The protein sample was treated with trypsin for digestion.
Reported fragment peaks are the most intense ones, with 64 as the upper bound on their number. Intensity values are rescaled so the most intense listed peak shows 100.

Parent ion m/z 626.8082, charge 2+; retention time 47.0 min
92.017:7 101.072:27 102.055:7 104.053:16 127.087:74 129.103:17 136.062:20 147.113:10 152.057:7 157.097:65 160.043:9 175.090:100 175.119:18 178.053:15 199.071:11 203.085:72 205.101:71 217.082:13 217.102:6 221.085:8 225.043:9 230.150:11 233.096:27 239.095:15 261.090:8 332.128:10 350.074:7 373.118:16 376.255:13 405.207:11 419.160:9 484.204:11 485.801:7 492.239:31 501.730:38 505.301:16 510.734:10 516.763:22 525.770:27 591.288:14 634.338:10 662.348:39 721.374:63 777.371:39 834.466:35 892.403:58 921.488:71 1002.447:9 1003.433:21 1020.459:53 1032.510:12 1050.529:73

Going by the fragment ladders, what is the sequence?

The neutral mass calculated from the precursor m/z 626.8082 and charge 2+ is 1251.602 Da.

y ions in order from the C-terminus, measured from water plus a proton (19.018):
y1 147.113: +128.095 = K
y3 376.255: +229.142 = a gap that could be K + T
y4 505.301: +129.046 = E
y5 634.338: +129.037 = E
y6 721.374: +87.036 = S
y7 834.466: +113.092 = L/I
y8 921.488: +87.022 = S
y9 1050.529: +129.041 = E
The gap from the last y ion to the whole peptide (MH+) is 202.08, which corresponds to a gap that could be A + M, or T + T

The b ladder begins at 1.007 (a proton) and is read from the N-terminus:
b2 203.085: +202.078 = a gap that could be A + M, or D + S, or T + T
b3 332.128: +129.043 = E
b4 419.160: +87.032 = S

Putting the steps together: <202.078>ESLSEE<229.142>K. This is not a full sequence. L = Leu or Ile.

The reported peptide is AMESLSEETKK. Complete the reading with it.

AM weighs 202.078, for the gap of 202.078.
TK weighs 229.143, for the gap of 229.142.
Its calculated mass is 1251.602 Da, and the precursor gives 1251.602.

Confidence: confident
Ions assigned: 147.113 [y1 +K] | 376.255 [y3 +TK] | 505.301 [y4 +E] | 634.338 [y5 +E] | 721.374 [y6 +S] | 834.466 [y7 +L] | 921.488 [y8 +S] | 1050.529 [y9 +E] | 525.770 [y9(2+)] | 591.288 [y10(2+) +M] | 203.085 [b2 +AM] | 332.128 [b3 +E] | 419.160 [b4 +S] | 129.103 [y1-H2O] | 1032.510 [y9-H2O] | 516.763 [y9-H2O(2+)] | 175.090 [a2] | 199.071 [internal-ES-H2O] | 217.082 [internal-ES] | 230.150 [internal-TK] | 233.096 [internal-ME-CO] | 261.090 [internal-ME] | 102.055 [imm. E] | 104.053 [imm. M]